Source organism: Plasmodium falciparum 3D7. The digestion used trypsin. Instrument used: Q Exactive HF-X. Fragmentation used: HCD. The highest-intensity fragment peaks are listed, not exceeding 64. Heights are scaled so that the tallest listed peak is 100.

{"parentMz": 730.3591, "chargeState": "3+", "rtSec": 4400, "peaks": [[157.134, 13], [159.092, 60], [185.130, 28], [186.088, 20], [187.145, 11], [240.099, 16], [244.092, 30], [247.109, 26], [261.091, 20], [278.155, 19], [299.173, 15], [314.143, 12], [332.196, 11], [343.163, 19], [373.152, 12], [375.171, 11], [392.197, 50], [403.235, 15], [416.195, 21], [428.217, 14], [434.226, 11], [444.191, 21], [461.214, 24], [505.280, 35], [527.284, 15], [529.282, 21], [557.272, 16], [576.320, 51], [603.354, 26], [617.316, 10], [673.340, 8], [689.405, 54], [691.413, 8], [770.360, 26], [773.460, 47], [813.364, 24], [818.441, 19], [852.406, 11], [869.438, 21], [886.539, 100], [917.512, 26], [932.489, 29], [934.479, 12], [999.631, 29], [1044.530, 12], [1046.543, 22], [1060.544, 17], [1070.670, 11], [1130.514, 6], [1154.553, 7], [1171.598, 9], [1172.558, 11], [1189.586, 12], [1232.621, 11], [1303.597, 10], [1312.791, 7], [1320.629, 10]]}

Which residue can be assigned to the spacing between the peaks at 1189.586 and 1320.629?
That is a gap of 131.043, so it matches methionine (M) (residue mass 131.040).

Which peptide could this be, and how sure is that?
1) LAENVNEVMEQNELALNMK (99%)

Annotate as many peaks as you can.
[(278.155, "y2"), (392.197, "y3"), (505.280, "y4"), (576.320, "y5"), (689.405, "y6"), (818.441, "y7"), (932.489, "y8"), (1060.544, "y9"), (1189.586, "y10"), (1320.629, "y11"), (185.130, "b2"), (428.217, "b4"), (527.284, "b5"), (770.360, "b7"), (869.438, "b8"), (375.171, "y3-17"), (1171.598, "y10-18"), (1172.558, "y10-17"), (1303.597, "y11-17"), (852.406, "b8-17"), (157.134, "a2"), (299.173, "int(ALN)"), (343.163, "int(ENV)")]

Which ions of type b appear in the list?
b2, b4, b5, b7 and b8.

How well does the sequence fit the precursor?
Calculated m/z: 730.3574; error: +2.3 ppm.

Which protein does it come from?
Eukaryotic translation initiation factor 3 subunit C (PF3D7_1206200, Q8I5Y3), residues 908 to 926.